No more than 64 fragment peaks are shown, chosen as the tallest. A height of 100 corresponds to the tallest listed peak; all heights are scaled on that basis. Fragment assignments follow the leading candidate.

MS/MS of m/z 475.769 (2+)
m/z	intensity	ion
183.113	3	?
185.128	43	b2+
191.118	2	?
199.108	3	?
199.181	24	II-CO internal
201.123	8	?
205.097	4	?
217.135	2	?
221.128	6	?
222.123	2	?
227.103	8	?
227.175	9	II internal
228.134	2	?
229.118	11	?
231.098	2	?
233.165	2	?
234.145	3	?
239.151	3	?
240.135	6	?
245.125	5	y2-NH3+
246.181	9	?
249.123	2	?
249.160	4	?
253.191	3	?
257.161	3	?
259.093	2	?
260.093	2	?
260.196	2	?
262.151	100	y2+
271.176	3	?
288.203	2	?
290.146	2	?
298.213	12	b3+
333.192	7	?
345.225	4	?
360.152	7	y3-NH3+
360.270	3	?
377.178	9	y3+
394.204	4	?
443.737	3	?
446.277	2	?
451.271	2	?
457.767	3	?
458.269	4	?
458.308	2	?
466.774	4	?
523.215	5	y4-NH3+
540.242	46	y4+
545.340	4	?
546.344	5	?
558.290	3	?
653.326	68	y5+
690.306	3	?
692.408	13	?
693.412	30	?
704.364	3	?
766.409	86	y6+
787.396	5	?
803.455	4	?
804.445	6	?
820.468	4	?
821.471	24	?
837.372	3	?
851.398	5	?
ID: AIILYDSR - firm, 99%
Modified residues: none
Calculated mass: 949.5233 Da
Intensity explained: 62%
Backbone bonds with an ion: 5 of 7
Neutral mass: 949.523 Da
Stretches of unproven order: A1-I2, S7-R8
Probably co-isolated: KQFSLGIR/2 at m/z 474.78, with b2+ (257.161) | y2+ (288.203) | y3+ (345.225) | y4+ (458.308) | y5+ (545.340) | y6+ (692.408) | y7+ (820.468)

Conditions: The sample was obtained from Chlorobaculum tepidum TLS. Sample conditions: material: whole cell lysate; time: 40 hours post incubation. Digestion was done with trypsin. Fragmentation method: HCD.